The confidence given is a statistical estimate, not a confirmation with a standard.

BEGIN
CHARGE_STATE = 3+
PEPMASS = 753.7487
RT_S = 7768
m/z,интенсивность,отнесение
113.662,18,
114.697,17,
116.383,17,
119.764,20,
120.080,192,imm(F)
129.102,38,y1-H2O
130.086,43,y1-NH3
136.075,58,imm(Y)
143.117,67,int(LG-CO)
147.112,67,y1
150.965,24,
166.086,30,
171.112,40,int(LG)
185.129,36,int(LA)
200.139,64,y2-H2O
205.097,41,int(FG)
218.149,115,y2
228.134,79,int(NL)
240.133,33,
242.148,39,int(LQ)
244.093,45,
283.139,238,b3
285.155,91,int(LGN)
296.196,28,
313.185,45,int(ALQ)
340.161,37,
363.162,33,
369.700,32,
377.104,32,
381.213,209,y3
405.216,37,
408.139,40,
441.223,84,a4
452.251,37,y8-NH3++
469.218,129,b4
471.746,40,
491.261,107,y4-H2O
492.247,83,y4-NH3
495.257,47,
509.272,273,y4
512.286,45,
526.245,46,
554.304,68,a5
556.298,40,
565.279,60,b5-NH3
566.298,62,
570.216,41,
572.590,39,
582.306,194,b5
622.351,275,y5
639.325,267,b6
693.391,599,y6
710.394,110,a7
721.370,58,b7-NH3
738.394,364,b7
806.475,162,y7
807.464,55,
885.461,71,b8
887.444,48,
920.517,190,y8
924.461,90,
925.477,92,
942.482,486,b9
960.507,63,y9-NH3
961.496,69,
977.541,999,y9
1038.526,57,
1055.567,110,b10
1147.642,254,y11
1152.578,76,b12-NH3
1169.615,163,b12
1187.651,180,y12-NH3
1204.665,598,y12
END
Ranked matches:
- PGQWLGVFGIGGLGNLALQYAK (prob. 0.99)
Modifications: none
Molecular formula: C107H163N27O27
Precursor mass error: +1.4 ppm
Bonds covered: 19 of 21
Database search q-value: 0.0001
Species: Staphylococcus aureus
Order not fixed by the main ion series: P1-Q3

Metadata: The biological source of the sample is Staphylococcus aureus. Digestion was done with trypsin. Spectrometer: Orbitrap Fusion Lumos.